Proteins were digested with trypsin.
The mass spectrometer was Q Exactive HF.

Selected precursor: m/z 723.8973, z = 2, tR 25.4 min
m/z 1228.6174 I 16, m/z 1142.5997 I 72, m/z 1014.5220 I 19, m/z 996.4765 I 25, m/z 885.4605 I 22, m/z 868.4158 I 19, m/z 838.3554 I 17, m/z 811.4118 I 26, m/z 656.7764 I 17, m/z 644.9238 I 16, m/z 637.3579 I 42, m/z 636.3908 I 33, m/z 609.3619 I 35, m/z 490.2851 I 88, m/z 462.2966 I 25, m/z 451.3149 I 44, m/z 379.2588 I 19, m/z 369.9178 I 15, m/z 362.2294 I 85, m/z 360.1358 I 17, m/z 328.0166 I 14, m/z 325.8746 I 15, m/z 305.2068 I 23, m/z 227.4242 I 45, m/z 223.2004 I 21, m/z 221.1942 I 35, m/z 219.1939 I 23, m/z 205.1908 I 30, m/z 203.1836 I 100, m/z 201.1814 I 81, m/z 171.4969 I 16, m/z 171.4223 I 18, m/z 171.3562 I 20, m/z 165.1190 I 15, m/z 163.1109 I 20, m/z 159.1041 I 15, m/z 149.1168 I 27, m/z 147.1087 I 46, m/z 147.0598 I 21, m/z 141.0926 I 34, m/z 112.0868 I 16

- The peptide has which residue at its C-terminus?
  Lysine, symbol K.

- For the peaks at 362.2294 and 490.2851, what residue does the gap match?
  The gap is 128.0557, which matches glutamine (Q), residue mass 128.0586.

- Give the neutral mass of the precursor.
  M = (m/z − 1.00728) × 2 = 1445.780 Da.

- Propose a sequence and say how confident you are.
  (+304.21)-GQFC(+71.04)GQK(+304.21)
P(correct): 0.90
Next best: -

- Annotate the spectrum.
  whole tag = 305.2068 | b1 = 362.2294 | y1 = 451.3149 | a2 = 462.2966 | b2 = 490.2851 | a3 = 609.3619 | y3 = 636.3908 | b3 = 637.3579 | b4 = 811.4118 | b5 = 868.4158 | b6 = 996.4765

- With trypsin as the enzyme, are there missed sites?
  It has none.

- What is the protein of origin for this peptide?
  Choline transporter-like protein (A0A8C2NMN7), residues 71 to 77; number of other genes with the same peptide: 3.

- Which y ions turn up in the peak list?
  y1 and y3.

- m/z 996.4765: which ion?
  At m/z 996.4765 the ion is b6, which denotes the first 6 residues (GQFCGQ), charge 1+.